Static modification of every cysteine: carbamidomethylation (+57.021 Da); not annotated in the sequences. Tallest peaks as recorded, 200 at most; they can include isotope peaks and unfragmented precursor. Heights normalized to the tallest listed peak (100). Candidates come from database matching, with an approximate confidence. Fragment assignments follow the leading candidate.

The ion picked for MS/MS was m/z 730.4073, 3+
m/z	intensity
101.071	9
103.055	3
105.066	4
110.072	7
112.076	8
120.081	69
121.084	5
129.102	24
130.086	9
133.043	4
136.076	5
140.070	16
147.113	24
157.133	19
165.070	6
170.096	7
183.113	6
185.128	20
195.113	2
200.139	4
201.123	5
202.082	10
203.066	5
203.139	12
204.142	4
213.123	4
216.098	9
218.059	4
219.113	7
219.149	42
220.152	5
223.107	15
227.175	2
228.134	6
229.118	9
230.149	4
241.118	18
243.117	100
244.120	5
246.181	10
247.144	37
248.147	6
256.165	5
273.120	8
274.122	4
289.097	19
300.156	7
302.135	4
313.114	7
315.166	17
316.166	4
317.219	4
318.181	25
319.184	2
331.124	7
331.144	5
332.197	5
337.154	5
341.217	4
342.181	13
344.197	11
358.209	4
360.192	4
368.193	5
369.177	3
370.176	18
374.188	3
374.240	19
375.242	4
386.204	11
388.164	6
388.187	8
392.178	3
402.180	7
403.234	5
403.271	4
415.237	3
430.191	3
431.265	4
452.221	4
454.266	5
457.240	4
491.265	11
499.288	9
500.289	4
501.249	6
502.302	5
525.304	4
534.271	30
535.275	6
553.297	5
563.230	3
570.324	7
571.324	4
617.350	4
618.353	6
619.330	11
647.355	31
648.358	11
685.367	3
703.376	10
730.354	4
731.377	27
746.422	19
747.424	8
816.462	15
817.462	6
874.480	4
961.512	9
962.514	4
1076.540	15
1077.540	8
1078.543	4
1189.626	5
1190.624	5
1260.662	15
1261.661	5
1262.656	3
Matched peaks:
147.113	y1 +K
246.181	y2 +V
317.219	y3 +A
374.240	y4 +G
534.271	y5 +C
647.355	y6 +L
746.422	y7 +V
874.480	y8 +Q
961.512	y9 +S
1076.540	y10 +D
1189.626	y11 +I
1260.662	y12 +A
648.358	y19^3
247.144	b2 +VF
318.181	b3 +A
431.265	b4 +L
502.302	b5 +A
703.376	b7 +SN
816.462	b8 +L
129.102	y1-18
130.086	y1-17
685.367	b7-18
219.149	a2
403.271	a4
228.134	internal-GAV
256.165	internal-ALA
273.120	internal-ASN
289.097	internal-CGA
300.156	internal-AID
313.114	internal-DSQ-18
315.166	internal-SNL
331.124	internal-DSQ
331.144	internal-LCG
332.197	internal-FAL
341.217	internal-NLI
386.204	internal-LASN
388.164	internal-CGAV
402.180	internal-LCGA
403.234	internal-FALA
430.191	internal-DSQV
501.249	internal-QVLC
101.071	immonium Q
120.081	immonium F
133.043	immonium C(cam)
121.084	immonium F isotope
220.152	a2 isotope
248.147	b2 isotope
316.166	internal-SNL isotope
319.184	b3 isotope
375.242	y4 isotope
535.275	y5 isotope
747.424	y7 isotope
817.462	b8 isotope
962.514	y9 isotope
1077.540	y10 isotope
1078.543	y10 2nd isotope
1190.624	y11 isotope
1261.661	y12 isotope
1262.656	y12 2nd isotope
Candidates:
  VFALASNLIAIDSQVLCGAVK [99%]
Modified residues: only the fixed ones; Chemical formula: C98H165N25O29S; Monoisotopic mass: 2188.1926 Da; Bonds covered: 18 of 20; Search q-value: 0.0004; Organism: Equus caballus; Observed mass: 2188.200 Da; Order taken from the database: V1-F2, S6-N7

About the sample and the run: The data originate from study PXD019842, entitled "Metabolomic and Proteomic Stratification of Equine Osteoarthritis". Source species: Equus caballus. The sample: material: synovial fluid; extract: ProteoMiner depleted. The enzyme used for digestion was trypsin. The peptides were measured on Q Exactive.